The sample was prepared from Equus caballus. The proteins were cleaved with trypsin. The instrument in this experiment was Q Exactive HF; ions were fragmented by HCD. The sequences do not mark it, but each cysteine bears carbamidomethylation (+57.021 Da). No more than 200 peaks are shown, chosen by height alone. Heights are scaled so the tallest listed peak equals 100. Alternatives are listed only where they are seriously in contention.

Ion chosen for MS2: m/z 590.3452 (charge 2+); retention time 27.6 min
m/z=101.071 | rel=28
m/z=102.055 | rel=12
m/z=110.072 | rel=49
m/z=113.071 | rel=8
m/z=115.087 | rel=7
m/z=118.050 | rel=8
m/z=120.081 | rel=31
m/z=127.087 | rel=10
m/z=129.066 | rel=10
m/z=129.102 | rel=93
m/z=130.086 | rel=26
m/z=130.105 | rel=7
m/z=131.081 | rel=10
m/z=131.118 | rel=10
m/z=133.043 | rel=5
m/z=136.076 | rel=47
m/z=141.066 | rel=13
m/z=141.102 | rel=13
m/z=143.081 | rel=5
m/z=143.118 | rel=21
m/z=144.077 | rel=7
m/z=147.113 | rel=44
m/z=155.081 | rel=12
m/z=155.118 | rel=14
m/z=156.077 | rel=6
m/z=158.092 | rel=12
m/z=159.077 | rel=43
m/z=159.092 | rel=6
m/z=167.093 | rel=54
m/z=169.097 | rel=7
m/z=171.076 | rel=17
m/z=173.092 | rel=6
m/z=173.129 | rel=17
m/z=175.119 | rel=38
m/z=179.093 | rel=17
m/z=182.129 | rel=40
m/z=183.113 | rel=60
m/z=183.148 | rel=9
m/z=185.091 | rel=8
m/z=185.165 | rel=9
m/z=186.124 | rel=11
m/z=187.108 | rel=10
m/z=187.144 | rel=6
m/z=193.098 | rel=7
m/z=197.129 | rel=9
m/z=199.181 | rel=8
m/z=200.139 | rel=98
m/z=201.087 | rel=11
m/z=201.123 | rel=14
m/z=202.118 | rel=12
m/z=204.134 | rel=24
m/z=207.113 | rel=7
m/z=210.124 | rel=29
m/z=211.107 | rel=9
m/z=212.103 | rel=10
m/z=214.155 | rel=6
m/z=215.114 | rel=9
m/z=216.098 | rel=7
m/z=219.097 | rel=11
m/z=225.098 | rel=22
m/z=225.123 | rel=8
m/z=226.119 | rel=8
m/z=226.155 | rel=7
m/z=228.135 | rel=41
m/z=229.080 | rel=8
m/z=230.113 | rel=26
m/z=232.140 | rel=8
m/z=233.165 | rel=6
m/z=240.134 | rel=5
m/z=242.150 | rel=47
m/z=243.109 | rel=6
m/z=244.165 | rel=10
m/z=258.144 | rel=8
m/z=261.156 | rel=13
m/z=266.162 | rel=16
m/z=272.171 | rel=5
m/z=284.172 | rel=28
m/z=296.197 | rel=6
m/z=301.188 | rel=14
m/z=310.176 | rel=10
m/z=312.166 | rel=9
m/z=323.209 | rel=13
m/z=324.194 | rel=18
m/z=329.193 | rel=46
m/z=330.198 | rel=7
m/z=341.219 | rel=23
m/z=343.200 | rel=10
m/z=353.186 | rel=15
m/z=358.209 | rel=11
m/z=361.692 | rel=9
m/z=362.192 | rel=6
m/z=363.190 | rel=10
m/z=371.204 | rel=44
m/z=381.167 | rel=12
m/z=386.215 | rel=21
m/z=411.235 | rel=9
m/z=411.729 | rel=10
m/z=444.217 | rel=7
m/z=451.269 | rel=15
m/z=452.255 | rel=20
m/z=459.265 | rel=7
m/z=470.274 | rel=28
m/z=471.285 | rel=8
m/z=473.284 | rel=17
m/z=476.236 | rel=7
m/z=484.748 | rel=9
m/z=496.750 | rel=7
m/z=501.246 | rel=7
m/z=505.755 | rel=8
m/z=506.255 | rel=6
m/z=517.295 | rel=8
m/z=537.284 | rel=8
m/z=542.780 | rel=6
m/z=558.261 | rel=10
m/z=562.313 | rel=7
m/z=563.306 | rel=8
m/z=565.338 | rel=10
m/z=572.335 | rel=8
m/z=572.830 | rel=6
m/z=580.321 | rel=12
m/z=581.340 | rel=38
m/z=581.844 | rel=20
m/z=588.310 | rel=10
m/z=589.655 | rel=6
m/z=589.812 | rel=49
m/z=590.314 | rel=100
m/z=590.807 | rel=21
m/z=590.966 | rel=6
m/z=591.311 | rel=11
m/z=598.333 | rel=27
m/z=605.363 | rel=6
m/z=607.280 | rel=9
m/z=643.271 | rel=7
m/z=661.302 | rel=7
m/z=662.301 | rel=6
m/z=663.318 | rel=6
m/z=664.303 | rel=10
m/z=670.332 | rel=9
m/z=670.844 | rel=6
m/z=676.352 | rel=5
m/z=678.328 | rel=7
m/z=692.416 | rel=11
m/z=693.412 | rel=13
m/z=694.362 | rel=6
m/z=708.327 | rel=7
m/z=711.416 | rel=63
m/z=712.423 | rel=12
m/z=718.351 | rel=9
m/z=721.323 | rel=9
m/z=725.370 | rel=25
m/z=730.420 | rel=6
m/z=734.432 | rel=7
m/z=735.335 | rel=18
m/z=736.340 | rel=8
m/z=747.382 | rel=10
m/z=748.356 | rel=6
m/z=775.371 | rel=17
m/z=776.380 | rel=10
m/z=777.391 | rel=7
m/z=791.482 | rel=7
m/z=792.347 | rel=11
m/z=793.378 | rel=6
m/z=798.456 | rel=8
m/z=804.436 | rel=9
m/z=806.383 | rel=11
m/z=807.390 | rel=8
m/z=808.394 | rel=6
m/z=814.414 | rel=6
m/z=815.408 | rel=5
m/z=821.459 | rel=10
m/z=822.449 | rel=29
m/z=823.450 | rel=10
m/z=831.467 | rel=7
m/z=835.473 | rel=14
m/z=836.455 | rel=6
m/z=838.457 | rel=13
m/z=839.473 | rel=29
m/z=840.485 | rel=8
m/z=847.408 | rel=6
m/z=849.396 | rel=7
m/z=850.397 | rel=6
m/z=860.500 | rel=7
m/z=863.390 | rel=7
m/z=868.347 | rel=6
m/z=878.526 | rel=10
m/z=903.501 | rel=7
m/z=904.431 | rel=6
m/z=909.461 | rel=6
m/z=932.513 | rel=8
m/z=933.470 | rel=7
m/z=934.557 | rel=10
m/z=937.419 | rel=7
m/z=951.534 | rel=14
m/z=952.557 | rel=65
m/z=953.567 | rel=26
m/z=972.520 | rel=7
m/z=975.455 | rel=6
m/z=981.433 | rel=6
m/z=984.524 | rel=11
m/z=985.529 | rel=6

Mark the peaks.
{"147.113": "y1", "284.172": "y2", "371.204": "y3", "470.274": "y4", "598.333": "y5", "711.416": "y6", "839.473": "y7", "952.557": "y8", "228.135": "b2", "341.219": "b3", "517.295": "b9(2+)", "129.102": "y1-H2O", "130.086": "y1-NH3", "266.162": "y2-H2O", "580.321": "y5-H2O", "821.459": "y7-H2O", "822.449": "y7-NH3", "411.235": "y7-H2O(2+)", "411.729": "y7-NH3(2+)", "210.124": "b2-H2O", "211.107": "b2-NH3", "323.209": "b3-H2O", "324.194": "b3-NH3", "451.269": "b4-H2O", "452.255": "b4-NH3", "565.338": "b5-NH3", "692.416": "b6-H2O", "791.482": "b7-H2O", "101.071": "a1", "200.139": "a2", "581.340": "parent-H2O(2+)", "169.097": "internal VS-H2O", "187.108": "internal VS", "214.155": "internal LQ-CO", "225.098": "internal SH", "242.150": "internal LQ", "110.072": "H immonium", "130.105": "y1-H2O+i", "581.844": "parent-H2O(2+)+i", "712.423": "y6+i", "823.450": "y7-NH3+i", "953.567": "y8+i"}

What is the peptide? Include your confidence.
QVLQLQVSHK - very high

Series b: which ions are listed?
b2, b3 and b9.